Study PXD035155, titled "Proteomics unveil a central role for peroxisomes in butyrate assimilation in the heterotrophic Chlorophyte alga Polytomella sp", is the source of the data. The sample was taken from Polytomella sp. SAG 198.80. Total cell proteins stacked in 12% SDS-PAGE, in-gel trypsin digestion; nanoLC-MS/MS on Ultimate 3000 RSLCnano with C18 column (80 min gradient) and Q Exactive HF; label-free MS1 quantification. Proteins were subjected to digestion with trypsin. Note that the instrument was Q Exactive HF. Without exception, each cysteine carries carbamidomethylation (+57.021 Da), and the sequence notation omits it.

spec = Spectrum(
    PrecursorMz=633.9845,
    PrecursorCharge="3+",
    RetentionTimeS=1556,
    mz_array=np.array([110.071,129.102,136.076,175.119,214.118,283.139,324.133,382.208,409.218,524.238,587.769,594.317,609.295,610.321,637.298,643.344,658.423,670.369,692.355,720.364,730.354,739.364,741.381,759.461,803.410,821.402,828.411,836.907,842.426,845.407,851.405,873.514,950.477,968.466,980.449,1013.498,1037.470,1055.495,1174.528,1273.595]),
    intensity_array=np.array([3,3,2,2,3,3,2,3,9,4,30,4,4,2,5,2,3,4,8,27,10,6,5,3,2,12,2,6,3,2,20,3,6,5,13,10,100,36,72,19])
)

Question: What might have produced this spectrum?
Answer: AGVNVSVVHGEMPVDAYR
ID confidence: secure

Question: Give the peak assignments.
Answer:
imm H 110.071
imm Y 136.076
y1+ 175.119
int VN 214.118
y3+ 409.218
y10++ 587.769
b7-NH3+ 610.321
y11++ 637.298
y6+ 720.364
y13++ 730.354
y15++ 836.907
y7+ 851.405
y8+ 980.449
y9+ 1037.470
y10+ 1174.528
y11+ 1273.595
Probably co-isolated: VLSFESSETLR, 2+, precursor 634.33. Ions: y6+ 692.355, y7+ 821.402, y8+ 968.466, y9+ 1055.495